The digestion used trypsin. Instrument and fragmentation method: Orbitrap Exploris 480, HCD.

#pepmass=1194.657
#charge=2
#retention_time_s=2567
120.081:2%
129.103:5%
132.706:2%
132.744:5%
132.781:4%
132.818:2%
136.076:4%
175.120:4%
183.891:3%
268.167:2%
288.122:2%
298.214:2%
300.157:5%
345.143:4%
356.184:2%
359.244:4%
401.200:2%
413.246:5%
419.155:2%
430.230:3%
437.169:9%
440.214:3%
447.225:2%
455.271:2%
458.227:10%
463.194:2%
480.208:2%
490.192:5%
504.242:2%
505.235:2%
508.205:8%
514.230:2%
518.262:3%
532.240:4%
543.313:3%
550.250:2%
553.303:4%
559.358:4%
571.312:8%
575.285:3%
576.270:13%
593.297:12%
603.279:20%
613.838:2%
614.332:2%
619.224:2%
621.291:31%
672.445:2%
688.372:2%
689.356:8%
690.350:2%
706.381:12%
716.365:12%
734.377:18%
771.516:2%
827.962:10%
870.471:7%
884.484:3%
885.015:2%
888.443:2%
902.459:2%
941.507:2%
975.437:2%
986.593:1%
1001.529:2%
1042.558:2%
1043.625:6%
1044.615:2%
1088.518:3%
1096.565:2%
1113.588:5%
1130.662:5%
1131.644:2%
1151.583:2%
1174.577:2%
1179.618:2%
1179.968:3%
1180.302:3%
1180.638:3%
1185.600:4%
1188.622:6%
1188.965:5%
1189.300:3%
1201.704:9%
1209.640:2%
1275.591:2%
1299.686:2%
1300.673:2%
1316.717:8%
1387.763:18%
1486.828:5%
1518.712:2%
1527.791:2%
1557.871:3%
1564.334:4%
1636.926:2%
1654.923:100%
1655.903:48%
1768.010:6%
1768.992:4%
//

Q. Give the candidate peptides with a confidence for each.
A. YGTDALIPAVADASGSQVITVALR
ID confidence: confident, 99%
Runners-up: nothing close

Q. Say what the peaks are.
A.
y1: 175.120
y3: 359.244
y5: 559.358
y6: 672.445
y7: 771.516
y9: 986.593
y10: 1043.625
y11: 1130.662
y12: 1201.704
y13: 1316.717
y14: 1387.763
y15: 1486.828
y16: 1557.871
y17: 1654.923
y17 2+: 827.962
y18: 1768.010
b4: 437.169
b5: 508.205
b6: 621.291
b7: 734.377
b9: 902.459
b10: 1001.529
y13-NH3: 1299.686
y17-H2O: 1636.926
b4-H2O: 419.155
b5-H2O: 490.192
b6-H2O: 603.279
b7-H2O: 716.365
a5: 480.208
a6: 593.297
a7: 706.381
PAV internal: 268.167
TDA internal: 288.122
ALI internal: 298.214
DAL internal: 300.157
GTDA internal: 345.143
imm. Y: 136.076

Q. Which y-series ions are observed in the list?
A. y1, y3, y5, y6, y7, y9, y10, y11, y12, y13, y14, y15, y16, y17 and y18.

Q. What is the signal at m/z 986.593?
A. Identity of m/z 986.593: y9 - the last 9 residues (SQVITVALR), charge 1+.

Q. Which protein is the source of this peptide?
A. Thiazole synthase (thiG, Q72AA3, Nitratidesulfovibrio vulgaris), residues 29 to 52.